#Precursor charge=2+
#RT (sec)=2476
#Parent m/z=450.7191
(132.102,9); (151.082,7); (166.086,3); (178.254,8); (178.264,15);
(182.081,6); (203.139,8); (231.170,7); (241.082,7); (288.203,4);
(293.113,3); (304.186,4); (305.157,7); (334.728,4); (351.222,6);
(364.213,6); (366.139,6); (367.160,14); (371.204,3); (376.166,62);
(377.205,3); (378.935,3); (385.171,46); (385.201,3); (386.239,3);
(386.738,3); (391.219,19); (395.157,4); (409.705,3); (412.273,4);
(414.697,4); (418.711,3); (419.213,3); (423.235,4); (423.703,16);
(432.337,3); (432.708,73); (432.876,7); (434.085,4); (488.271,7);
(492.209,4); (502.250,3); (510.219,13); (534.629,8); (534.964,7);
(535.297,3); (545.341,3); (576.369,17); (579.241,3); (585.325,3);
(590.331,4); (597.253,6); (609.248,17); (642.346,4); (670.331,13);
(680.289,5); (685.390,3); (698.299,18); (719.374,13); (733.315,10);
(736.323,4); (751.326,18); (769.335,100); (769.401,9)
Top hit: EEGPPSTAI
Probability correct: 99%
Also possible: n/a
PTMs: none
Chemical formula: C38H61N9O16
Calculated monoisotopic mass: 899.4236 Da
Mass error: +0.0 ppm
Intensity explained: 33%
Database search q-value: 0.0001
Protein: Microtubule-associated protein 1A (MAP1A, P78559)
Taxon: Homo sapiens
Observed mass: 899.424 Da
Order not shown by the fragments: none
Peaks accounted for:
y1 132.10
y2 203.14
b2-H2O 241.08
y3 304.19
y4 391.22
b4-H2O 395.16
y5 488.27
b5-H2O 492.21
b5 510.22
b6-H2O 579.24
y6 585.33
b6 597.25
y7 642.35
b7-H2O 680.29
b7 698.30
b8-H2O 751.33
b8 769.34

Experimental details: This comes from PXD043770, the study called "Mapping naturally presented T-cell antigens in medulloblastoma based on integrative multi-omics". Species: Homo sapiens. Conditions of this sample: material: brain tumor tissue; clinical group: medulloblastoma; extract: HLA class I immunoprecipitation (W6/32). The spectra come from peptides that were not subjected to protease digestion. Mass spectrometer Orbitrap Fusion Lumos, fragmentation CID.